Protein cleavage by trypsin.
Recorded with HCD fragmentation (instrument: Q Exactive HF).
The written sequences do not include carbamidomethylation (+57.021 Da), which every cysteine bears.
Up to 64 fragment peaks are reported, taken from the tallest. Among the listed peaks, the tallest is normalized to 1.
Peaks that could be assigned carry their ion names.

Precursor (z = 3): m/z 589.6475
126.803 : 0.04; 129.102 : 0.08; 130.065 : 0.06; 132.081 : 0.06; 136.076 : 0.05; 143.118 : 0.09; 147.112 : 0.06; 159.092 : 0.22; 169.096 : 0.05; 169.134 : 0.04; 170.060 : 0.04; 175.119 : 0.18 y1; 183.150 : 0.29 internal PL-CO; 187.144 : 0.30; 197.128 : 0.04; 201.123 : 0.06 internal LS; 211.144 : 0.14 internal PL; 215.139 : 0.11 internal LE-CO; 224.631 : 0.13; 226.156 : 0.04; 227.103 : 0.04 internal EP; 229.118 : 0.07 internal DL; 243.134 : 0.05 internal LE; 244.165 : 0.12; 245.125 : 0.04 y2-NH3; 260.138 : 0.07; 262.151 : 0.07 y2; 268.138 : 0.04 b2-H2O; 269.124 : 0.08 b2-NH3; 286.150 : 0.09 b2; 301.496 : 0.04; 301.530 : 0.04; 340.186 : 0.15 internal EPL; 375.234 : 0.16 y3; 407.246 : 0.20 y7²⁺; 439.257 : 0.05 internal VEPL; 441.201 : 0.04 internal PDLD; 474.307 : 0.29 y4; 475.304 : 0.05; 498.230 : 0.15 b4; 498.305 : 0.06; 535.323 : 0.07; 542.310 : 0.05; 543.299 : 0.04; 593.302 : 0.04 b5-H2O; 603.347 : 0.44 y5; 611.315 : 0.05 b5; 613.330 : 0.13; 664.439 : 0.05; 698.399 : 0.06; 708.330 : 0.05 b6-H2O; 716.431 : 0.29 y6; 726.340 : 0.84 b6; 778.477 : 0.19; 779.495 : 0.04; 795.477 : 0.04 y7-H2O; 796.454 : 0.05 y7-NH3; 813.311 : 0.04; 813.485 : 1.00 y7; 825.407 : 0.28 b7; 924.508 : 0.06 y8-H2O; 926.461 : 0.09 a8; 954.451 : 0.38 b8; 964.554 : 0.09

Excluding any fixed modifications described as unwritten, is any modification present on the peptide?
No modification to report.

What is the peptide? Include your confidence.
1. ERPDLDVEPLEVLSR	99%